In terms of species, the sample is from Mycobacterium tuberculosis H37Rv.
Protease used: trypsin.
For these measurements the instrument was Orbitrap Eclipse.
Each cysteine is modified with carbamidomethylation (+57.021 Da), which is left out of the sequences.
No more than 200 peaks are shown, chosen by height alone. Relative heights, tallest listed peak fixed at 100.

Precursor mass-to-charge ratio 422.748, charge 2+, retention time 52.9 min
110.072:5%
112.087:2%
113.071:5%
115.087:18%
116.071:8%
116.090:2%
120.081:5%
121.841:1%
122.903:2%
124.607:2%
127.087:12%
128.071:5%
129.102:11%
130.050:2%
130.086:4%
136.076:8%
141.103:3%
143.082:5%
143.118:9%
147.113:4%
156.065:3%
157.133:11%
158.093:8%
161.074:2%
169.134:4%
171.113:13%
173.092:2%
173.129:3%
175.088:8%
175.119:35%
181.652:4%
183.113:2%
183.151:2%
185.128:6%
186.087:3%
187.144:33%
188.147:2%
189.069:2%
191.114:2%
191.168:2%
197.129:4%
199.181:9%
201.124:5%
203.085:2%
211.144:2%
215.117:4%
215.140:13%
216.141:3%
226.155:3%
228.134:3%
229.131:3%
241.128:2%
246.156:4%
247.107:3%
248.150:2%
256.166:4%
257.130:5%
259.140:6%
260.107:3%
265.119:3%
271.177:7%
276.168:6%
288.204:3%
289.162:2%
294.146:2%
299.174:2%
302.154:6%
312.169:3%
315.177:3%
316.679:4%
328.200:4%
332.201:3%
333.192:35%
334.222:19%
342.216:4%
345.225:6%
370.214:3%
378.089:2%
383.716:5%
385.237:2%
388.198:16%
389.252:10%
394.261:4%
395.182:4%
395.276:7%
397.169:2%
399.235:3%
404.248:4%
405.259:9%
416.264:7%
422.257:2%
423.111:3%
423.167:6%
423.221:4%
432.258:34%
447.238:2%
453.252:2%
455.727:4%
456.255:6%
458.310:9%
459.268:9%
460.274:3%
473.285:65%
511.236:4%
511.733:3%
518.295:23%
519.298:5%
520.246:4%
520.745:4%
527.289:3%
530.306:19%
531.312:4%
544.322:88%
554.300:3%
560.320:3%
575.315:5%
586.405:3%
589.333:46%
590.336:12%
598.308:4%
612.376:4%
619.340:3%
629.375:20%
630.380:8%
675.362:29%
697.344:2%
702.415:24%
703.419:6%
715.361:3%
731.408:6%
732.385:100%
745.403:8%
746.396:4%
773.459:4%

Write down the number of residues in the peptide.
A total of 8 residues.

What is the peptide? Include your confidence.
* AALAELTR (0.99)

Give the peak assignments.
* 589.333 = y5
* 175.119 = y1
* 702.415 = y6
* 518.295 = y4
* 115.087 = a2
* 590.336 = y5 M+1
* 389.252 = y3
* 158.093 = y1-17
* 703.419 = y6 M+1
* 276.168 = y2
* 259.140 = y2-17
* 143.082 = b2
* 519.298 = y4 M+1
* 773.459 = y7
* 256.166 = b3
* 112.087 = imm R-17
* 116.090 = a2 M+1
Likely co-fragmented peptide: LGMAGAGLR, charge 2, m/z 423.24; its peaks: b2 171.113, y2 288.204, b3 302.154, y3 345.225, y4 416.264, y5 473.285, y6 544.322, y7 675.362, y8 732.385